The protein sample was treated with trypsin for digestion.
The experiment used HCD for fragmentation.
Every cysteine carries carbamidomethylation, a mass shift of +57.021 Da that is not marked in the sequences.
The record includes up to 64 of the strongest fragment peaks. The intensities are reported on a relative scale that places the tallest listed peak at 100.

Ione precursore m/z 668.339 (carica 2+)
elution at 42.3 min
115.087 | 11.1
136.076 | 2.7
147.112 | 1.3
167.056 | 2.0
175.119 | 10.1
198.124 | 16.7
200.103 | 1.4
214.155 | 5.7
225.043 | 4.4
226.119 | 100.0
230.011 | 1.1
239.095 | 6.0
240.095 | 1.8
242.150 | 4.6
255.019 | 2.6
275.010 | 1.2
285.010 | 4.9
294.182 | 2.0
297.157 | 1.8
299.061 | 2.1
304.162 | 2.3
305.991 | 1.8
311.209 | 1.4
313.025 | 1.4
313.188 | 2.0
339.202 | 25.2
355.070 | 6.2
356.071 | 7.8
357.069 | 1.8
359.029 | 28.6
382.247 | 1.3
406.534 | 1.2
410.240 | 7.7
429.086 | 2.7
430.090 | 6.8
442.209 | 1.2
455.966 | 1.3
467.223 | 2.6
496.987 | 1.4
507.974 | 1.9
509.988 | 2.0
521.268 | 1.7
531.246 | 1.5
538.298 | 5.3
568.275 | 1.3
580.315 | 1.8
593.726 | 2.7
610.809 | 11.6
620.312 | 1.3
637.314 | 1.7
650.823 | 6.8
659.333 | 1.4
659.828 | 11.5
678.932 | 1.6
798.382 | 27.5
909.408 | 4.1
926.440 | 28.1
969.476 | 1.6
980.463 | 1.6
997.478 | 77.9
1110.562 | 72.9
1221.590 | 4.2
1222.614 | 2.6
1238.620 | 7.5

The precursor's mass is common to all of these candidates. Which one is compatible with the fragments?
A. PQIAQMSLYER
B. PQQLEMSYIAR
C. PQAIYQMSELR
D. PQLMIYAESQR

A.

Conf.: confident, 99%
Annotation: immonium Y 136.076, y1 175.119, a2 198.124, internal AQ 200.103, internal QI-CO 214.155, b2 226.119, internal QI 242.150, y2 304.162, a3 311.209, internal QIA 313.188, b3 339.202, a4 382.247, b4 410.240, y3 467.223, b5-NH3 521.268, b5 538.298, y4 580.315, y10-H2O^2 610.809, prec-H2O^2 659.333, prec-NH3^2 659.828, y6 798.382, y7-NH3 909.408, y7 926.440, y8 997.478, y9 1110.562, y10-NH3 1221.590, y10 1238.620